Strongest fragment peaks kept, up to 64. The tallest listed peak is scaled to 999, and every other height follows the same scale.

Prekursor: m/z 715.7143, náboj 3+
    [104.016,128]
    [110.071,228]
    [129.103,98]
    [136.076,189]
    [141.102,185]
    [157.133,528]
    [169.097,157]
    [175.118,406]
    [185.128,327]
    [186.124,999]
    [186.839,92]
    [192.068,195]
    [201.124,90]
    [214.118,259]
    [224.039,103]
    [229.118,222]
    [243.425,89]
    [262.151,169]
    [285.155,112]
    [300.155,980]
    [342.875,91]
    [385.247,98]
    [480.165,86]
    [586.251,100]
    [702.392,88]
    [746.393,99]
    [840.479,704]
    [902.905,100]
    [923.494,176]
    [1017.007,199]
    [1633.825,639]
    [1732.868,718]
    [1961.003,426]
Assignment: IADLVDDQVGRENVVAYLR [probable]
Modified residues: none
Monoisotopic mass: 2144.1226 Da
Bonds covered: 5 of 18
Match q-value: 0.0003
From protein: Putative ATP-dependent helicase YeeB (yeeB, O34469)
Protein's organism: Bacillus subtilis
Measured neutral mass: 2144.121 Da
Order taken from the database: I1-A2, L4-V5, Q8-L18
Annotated peaks: 175.118: y1; 702.392: y12++; 1633.825: y14; 923.494: y16++; 1961.003: y17; 185.128: b2; 300.155: b3; 157.133: a2; 186.124: int(NV-CO); 201.124: int(DL-CO); 214.118: int(NV); 229.118: int(DL); 285.155: int(QVG); 136.076: immonium Y

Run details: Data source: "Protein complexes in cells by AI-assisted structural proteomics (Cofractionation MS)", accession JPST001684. Material from Bacillus subtilis subsp. subtilis str. 168 was analysed. Protease for the digest: trypsin. Acquisition instrument: Q Exactive.